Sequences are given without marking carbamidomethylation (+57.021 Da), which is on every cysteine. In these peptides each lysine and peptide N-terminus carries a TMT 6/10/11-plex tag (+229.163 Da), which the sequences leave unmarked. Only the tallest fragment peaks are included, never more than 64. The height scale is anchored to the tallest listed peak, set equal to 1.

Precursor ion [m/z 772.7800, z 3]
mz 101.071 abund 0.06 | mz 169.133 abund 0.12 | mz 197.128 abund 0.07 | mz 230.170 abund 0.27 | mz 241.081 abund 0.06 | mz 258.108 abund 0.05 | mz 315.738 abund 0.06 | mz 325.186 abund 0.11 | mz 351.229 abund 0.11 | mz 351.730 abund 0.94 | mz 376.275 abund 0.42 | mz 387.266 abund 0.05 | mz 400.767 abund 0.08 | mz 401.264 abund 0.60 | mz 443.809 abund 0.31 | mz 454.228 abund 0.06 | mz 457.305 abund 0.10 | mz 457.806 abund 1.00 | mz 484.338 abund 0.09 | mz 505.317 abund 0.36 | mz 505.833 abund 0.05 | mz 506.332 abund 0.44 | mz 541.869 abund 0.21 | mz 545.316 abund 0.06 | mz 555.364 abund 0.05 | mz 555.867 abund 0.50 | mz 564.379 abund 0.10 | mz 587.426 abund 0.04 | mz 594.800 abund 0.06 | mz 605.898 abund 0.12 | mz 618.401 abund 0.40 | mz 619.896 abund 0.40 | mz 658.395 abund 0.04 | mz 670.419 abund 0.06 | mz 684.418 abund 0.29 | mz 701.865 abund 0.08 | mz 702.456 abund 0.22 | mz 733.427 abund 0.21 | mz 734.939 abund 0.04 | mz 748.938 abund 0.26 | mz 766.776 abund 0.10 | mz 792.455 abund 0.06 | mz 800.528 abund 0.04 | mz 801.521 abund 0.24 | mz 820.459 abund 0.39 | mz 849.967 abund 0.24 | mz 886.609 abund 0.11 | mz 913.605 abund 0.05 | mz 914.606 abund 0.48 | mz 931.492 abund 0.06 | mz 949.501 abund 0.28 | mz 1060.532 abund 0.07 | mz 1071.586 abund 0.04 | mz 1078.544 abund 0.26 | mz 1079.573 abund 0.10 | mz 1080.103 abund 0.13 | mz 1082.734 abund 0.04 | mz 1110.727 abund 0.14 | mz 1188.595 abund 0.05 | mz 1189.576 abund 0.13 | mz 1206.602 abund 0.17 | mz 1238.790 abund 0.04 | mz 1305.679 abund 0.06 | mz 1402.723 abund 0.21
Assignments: b4^2 at 457.806, b2^2 at 351.730, b3^2 at 401.264, b6^2 at 555.867, b4 at 914.606, b5^2 at 506.332, y1 at 376.275, y3 at 618.401, b7^2 at 619.896, y5 at 820.459, y2 at 505.317, b8^2 at 684.418, y6 at 949.501, cleaved tag at 230.170, b9^2 at 748.938, y7 at 1078.544, b11^2 at 849.967, b3 at 801.521, b2 at 702.456, y10 at 1402.723, y4 at 733.427, y8 at 1206.602, b6 at 1110.727, y8-NH3 at 1189.576, internal PV-CO at 169.133, a4 at 886.609, internal PVQ at 325.186, prec-H2O^3 at 766.776, y10^2 at 701.865, internal PV at 197.128, y7-H2O at 1060.532, y9 at 1305.679, y8-H2O^2 at 594.800, imm(Q) at 101.071, b10^2 at 792.455, y6-H2O at 931.492, internal PVQE at 454.228, y8-H2O at 1188.595, internal QE at 258.108, a6 at 1082.734, b1 at 587.426, b7 at 1238.790
Likeliest peptide: KDVLPVQEESDLEK - 0.99
Modified residues: only the fixed ones
Molecular formula: C94[13C]12H177N20[15N]3O33
Monoisotopic mass: 2315.3193 Da
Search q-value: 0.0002
Stretches of unproven order: none

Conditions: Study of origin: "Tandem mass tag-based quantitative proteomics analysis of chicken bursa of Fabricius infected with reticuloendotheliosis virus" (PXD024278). The sample was sourced from Gallus gallus. Sample details: strain: specific-pathogen-free chicken; material: bursa of Fabricius; fraction: 5. The peptides come from proteins digested with trypsin. Mass spectrometer Q Exactive Plus, fragmentation HCD.